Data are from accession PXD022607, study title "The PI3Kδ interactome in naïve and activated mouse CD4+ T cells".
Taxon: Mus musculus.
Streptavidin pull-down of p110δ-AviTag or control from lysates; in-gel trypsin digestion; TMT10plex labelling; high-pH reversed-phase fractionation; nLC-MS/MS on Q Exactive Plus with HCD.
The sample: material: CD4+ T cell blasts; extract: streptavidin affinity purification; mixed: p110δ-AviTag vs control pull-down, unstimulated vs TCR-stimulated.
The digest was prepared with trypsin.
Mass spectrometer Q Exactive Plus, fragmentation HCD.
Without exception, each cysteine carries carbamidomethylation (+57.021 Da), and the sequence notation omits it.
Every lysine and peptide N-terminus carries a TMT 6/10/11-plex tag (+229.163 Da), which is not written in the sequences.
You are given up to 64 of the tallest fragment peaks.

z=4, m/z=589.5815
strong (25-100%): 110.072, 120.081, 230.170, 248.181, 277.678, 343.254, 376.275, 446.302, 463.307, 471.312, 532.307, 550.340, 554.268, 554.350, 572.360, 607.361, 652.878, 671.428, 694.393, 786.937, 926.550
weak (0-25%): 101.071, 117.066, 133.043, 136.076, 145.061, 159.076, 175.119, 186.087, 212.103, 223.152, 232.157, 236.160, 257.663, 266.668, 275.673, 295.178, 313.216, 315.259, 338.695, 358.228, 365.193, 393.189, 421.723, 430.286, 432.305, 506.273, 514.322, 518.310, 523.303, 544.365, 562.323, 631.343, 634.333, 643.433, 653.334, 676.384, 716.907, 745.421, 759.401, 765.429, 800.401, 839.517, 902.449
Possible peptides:
#1 IQTVPASHLQQGTASGSSK, probability 99%
Modified residues: only the fixed ones
Chemical formula: C95[13C]8H173N27[15N]2O33
Theoretical neutral mass: 2354.2960 Da
Precursor mass error: +0.4 ppm
Explained intensity: 73%
Bonds covered: 16 of 18
Protein match: Nuclear factor related to kappa-B-binding protein (Nfrkb, Q6PIJ4)
Measured neutral mass: 2354.297 Da
Stretches of unproven order: P5-A6, L9-Q10
Peaks accounted for:
Imm-Q 101.071
Imm-H 110.072
internal SG-CO 117.066
internal SG 145.061
internal AS 159.076
internal QG 186.087
y2-H2O++ 223.152
cleaved tag 230.170
y2++ 232.157
y3-H2O++ 266.668
y3++ 275.673
y4-H2O++ 295.178
a1 315.259
y5-H2O++ 338.695
b1 343.254
y1 376.275
internal PASH 393.189
y2 463.307
b2 471.312
y13+++ 506.273
b8-H2O++ 523.303
b8++ 532.307
a3 544.365
y3 550.340
b3-H2O 554.350
b3 572.360
y4 607.361
internal PASHLQ 634.333
a4 643.433
b10++ 652.878
b4 671.428
y5-H2O 676.384
y5 694.393
b11++ 716.907
b12++ 745.421
y6 765.429
b13-H2O++ 786.937
b6 839.517
b7 926.550